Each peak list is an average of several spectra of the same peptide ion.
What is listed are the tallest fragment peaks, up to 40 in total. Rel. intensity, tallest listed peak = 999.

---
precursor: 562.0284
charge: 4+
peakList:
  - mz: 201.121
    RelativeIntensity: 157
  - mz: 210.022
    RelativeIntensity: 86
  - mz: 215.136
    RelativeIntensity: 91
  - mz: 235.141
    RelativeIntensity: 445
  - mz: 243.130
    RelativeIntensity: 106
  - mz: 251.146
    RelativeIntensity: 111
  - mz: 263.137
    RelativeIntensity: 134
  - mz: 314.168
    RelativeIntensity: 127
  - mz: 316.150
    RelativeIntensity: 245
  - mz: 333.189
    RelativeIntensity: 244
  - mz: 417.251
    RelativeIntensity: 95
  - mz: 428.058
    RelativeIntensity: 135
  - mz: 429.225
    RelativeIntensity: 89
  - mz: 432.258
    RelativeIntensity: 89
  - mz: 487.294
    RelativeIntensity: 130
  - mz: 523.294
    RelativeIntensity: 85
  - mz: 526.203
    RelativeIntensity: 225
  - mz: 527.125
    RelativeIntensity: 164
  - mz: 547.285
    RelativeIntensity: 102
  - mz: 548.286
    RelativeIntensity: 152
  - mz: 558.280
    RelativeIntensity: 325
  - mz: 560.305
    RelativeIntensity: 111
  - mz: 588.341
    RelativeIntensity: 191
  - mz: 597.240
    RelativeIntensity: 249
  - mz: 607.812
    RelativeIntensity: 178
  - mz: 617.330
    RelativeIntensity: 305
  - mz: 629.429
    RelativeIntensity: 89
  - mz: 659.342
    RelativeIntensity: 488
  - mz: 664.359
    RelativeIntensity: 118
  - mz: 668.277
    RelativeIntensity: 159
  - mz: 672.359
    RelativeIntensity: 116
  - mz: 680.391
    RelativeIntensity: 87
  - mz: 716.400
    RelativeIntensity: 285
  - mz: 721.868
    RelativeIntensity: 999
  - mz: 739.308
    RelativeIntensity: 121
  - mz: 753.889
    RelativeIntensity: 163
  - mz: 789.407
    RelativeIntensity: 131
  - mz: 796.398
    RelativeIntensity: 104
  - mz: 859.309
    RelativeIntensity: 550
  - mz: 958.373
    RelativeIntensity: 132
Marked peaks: y6 at 629.43, y12²⁺ at 672.36, y13²⁺ +Y at 753.89, y14²⁺ +A at 789.41, b2 +HI at 251.15, b4 +DC[Carbamidomethyl] at 526.20, b5 +A at 597.24, b6 +A at 668.28, b7 +A at 739.31
Plausible peptides:
#1 HIDC[Carbamidomethyl]AAAYNNEEEVGLALKK 90%
Chemical formula: C96H153N27O33S; Calculated monoisotopic mass: 2244.0845 Da

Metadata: Derived from Zea mays. Spectra were acquired by CID fragmentation.